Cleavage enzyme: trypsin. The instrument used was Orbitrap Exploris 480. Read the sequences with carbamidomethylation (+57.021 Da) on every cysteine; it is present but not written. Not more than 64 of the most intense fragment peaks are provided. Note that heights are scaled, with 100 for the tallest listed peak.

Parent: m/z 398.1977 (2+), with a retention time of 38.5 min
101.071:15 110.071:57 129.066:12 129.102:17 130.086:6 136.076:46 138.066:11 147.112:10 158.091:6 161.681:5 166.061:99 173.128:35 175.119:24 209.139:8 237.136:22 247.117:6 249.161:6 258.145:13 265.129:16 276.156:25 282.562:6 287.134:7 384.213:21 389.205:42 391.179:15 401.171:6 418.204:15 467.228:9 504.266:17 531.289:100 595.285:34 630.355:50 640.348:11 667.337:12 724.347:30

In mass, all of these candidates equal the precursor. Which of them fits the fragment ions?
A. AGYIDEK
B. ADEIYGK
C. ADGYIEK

The answer is A. Matches among the b and y ions: 7 for A, 2 for B and 3 for C.

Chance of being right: 0.99
Annotation: a2+ (101.07); b2+ (129.07); y1-H2O+ (129.10); y1-NH3+ (130.09); Y immonium (136.08); y1+ (147.11); y2-H2O+ (258.15); y2+ (276.16); y3+ (391.18); y4+ (504.27); y5+ (667.34); y6+ (724.35)